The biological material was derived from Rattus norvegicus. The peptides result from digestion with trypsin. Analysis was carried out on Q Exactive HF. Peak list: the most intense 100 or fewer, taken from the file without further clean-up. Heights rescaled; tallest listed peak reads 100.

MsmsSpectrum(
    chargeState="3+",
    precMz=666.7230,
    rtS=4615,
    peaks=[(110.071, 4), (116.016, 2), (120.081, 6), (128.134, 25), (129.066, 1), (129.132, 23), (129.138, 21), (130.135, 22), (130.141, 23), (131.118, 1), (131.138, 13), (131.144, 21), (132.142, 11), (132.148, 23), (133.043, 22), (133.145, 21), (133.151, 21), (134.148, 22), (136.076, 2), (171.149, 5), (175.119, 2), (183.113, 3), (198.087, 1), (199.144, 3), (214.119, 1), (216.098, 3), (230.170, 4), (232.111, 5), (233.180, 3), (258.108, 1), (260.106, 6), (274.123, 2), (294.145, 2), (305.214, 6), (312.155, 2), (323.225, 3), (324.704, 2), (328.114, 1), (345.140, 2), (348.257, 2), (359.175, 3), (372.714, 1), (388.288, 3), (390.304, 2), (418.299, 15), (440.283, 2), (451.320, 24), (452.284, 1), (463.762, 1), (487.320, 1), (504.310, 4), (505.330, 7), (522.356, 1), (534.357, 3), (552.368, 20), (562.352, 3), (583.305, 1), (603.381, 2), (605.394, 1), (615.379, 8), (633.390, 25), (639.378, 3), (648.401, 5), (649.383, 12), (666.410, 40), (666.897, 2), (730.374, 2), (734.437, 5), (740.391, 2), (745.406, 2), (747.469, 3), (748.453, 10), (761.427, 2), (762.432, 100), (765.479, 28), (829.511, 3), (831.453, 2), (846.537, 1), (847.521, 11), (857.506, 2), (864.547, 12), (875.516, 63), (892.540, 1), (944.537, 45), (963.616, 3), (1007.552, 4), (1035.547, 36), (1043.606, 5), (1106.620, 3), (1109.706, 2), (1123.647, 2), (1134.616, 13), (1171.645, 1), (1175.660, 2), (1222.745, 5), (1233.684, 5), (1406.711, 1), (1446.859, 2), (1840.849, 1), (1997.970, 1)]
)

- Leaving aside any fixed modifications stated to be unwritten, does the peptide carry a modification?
  Yes, the peptide carries a TMTpro tag on the N-terminus, carbamidomethylation on C6 and a TMTpro tag on K12.

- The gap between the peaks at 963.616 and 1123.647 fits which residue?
  Delta = 160.031; match: cysteine (C) with carbamidomethylation (residue mass 160.031).

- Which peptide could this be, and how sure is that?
  [TMTpro]-ISQEIC[Carbamidomethyl]VVVNTK[TMTpro] (prob. 99%)

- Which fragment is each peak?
  451.320 y1, 552.368 y2, 765.479 y4, 864.547 y5, 963.616 y6, 1123.647 y7, 418.299 b1, 505.330 b2, 633.390 b3, 762.432 b4, 875.516 b5, 1035.547 b6, 1134.616 b7, 1233.684 b8, 534.357 y2-H2O, 648.401 y3-H2O, 649.383 y3-NH3, 324.704 y3-H2O++, 747.469 y4-H2O, 748.453 y4-NH3, 846.537 y5-H2O, 847.521 y5-NH3, 1106.620 y7-NH3, 487.320 b2-H2O, 615.379 b3-H2O, 745.406 b4-NH3, 857.506 b5-H2O, 390.304 a1, 605.394 a3, 734.437 a4, 1007.552 a6, 171.149 VV-CO internal, 198.087 SQ-H2O internal, 199.144 VV internal, 214.119 VN internal, 216.098 SQ internal, 232.111 C[Carbamidomethyl]V-CO internal, 258.108 QE internal, 260.106 C[Carbamidomethyl]V internal, 274.123 IC[Carbamidomethyl] internal, 345.140 SQE internal, 359.175 C[Carbamidomethyl]VV internal, 133.043 C(cam) immonium, 305.214 intact tag, 128.134 reporter, 129.132 reporter, 129.138 reporter, 130.135 reporter, 130.141 reporter, 131.138 reporter, 131.144 reporter, 132.142 reporter, 132.148 reporter, 133.145 reporter, 133.151 reporter, 134.148 reporter

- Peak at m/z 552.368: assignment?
  What appears at m/z 552.368 is y2, namely the last 2 residues (TK), charge 1+.